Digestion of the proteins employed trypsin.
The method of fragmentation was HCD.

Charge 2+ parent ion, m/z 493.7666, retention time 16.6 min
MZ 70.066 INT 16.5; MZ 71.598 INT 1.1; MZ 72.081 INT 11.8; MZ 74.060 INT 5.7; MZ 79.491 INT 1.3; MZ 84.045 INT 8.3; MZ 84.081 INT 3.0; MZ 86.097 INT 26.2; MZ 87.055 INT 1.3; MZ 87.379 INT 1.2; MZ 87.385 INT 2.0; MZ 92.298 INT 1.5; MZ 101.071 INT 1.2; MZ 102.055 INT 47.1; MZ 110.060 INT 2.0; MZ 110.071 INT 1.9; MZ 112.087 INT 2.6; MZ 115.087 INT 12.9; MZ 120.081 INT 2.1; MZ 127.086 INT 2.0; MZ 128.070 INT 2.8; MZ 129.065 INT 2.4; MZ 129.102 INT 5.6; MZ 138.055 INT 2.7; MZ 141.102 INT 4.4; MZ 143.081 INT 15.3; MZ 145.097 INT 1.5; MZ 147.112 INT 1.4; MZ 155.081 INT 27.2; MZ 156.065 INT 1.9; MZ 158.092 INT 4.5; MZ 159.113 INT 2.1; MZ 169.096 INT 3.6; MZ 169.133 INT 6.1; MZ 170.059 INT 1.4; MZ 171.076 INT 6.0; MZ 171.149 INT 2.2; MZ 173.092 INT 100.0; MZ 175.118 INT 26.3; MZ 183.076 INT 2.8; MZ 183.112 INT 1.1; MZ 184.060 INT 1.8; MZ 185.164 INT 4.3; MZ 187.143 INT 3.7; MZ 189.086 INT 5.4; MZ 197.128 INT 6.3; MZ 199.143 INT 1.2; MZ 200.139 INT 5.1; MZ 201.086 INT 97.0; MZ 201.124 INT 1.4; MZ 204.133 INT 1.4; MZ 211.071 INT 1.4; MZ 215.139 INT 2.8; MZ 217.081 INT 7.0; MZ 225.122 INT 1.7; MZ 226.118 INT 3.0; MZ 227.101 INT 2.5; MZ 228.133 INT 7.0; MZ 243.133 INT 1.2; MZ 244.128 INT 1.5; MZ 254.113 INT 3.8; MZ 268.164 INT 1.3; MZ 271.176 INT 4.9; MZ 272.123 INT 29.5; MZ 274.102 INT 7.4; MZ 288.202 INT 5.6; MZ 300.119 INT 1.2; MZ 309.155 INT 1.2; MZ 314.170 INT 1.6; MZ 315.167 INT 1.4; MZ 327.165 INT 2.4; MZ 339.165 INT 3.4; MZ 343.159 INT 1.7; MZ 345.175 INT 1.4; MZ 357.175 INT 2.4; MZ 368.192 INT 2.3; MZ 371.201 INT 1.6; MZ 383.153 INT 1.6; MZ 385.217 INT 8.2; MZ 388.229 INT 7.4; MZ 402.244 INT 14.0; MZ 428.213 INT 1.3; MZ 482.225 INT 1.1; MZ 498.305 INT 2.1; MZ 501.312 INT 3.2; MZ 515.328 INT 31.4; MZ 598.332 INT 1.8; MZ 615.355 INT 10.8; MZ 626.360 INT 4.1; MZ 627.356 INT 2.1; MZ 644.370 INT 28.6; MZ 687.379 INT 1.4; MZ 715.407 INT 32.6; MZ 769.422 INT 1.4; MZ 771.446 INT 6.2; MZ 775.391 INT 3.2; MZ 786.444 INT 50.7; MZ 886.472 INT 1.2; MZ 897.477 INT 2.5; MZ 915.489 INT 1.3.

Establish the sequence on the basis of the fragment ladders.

With m/z 493.7666 and charge 2+, the precursor has a neutral mass of 985.519 Da.

y series, reading in from the C-terminus, initial value water plus a proton (19.018):
y1 175.118: +156.100 = R
y2 288.202: +113.084 = L/I
y3 402.244: +114.042 = N
y4 515.328: +113.084 = L/I
y5 644.370: +129.042 = E
y6 715.407: +71.037 = A
y7 786.444: +71.037 = A
y8 915.489: +129.045 = E
Last y ion to MH+: 71.04 = A

b series read N-terminus first; origin at a proton (1.007):
b2 201.086: +200.079 = a gap (could be A + E, or C + P, in either order)
b3 272.123: +71.037 = A
b4 343.159: +71.036 = A

Record: peptide AEAAEINLR, matched; mass 985.519 Da, calculated. The steps do not tell L from I, so the letters chosen there are not shown by the ladders.

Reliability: almost certain, 99%
Fragment annotation: {"y1 +R": 175.12, "y2 +L": 288.20, "y3 +N": 402.24, "y4 +I": 515.33, "y5 +E": 644.37, "y6 +A": 715.41, "y7 +A": 786.44, "y8 +E": 915.49, "b2 +AE": 201.09, "b3 +A": 272.12, "b4 +A": 343.16, "y1-NH3": 158.09, "y2-NH3": 271.18, "y3-NH3": 385.22, "y4-NH3": 498.31, "y5-H2O": 626.36, "y7-NH3": 769.42, "y8-H2O": 897.48, "b2-H2O": 183.08, "b3-H2O": 254.11, "a2": 173.09, "a3": 244.13, "a4": 315.17, "int AA-CO": 115.09, "int AA": 143.08, "int IN-CO": 200.14, "int EI-CO": 215.14, "int EI-H2O": 225.12, "int IN": 228.13, "int EI": 243.13, "int AEI": 314.17, "int EIN-H2O": 339.17, "int EIN": 357.18, "int AEIN": 428.21, "imm(E-H2O)": 84.05, "imm(L/I)": 86.10, "imm(N)": 87.06, "imm(E)": 102.06, "imm(R-NH3)": 112.09}